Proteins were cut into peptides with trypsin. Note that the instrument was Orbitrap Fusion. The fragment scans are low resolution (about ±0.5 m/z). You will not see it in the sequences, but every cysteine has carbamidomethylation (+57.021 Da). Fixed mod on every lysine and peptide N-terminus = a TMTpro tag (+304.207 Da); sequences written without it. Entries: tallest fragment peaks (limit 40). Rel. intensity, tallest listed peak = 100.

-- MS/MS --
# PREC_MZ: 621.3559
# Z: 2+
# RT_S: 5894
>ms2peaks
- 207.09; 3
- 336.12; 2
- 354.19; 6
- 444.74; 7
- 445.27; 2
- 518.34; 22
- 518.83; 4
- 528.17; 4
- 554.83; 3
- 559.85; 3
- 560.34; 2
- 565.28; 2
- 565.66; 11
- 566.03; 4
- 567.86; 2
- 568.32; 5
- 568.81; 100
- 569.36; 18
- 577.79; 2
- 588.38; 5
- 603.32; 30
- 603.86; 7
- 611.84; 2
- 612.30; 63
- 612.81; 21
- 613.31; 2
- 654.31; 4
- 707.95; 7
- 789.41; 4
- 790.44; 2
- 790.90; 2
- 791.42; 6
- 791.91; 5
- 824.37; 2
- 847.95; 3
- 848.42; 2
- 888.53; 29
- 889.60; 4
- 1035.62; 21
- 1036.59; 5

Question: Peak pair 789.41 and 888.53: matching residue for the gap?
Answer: That is a gap of 99.12, so it matches valine (V) (residue mass 99.07).

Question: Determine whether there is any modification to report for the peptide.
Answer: None.

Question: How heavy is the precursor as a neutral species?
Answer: Take the m/z, subtract 1.00728, multiply what remains by 2, and you get 1240.697 Da.

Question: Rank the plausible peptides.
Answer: LGISNVFTS [very high, 99%]

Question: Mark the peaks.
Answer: parent-H2O++ = 612.30 | b(6) = 888.53 | b(7) = 1035.62 | y(3) = 354.19 | b(3) = 588.38 | b(7) 13C = 1036.59 | b(5) = 789.41 | y(6) = 654.31 | b(6) 13C = 889.60 | y(2) = 207.09 | y(3)-H2O = 336.12 | b(5) 13C = 790.44

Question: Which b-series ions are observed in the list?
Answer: b3, b5, b6 and b7.

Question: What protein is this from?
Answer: Serpin family A member 5 (SERPINA5, A0A5F8AF89), residues 424 to 432 (not unique: other genes encoding it, 2).

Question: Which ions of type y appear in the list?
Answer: y2, y3 and y6.